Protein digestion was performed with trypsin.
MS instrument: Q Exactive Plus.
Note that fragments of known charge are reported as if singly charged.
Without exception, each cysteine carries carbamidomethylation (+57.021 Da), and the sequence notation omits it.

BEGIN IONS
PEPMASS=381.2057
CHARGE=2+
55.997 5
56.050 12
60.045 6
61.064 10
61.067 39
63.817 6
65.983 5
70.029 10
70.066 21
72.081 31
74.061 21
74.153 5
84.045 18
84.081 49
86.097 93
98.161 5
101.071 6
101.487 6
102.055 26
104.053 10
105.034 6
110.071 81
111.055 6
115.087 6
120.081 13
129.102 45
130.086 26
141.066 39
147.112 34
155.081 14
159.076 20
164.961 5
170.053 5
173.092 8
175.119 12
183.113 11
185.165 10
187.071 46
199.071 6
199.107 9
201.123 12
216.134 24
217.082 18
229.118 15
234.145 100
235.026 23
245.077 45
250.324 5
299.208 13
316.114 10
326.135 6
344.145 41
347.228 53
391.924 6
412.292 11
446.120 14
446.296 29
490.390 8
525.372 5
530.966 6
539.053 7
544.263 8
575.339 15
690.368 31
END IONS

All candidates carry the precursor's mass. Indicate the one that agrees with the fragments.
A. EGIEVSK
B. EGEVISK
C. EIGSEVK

Candidate B, EGEVISK.

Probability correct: 95%
Peak labels: y1 (147.11); y2 (234.15); y3 (347.23); y4 (446.30); y5 (575.34); b2 (187.07); b3 (316.11); y1-18 (129.10); y1-17 (130.09); y2-18 (216.13); a1 (102.06); a2 (159.08); imm. S (60.05); imm. V (72.08); imm. E-18 (84.05); imm. K-17 (84.08); imm. L/I (86.10)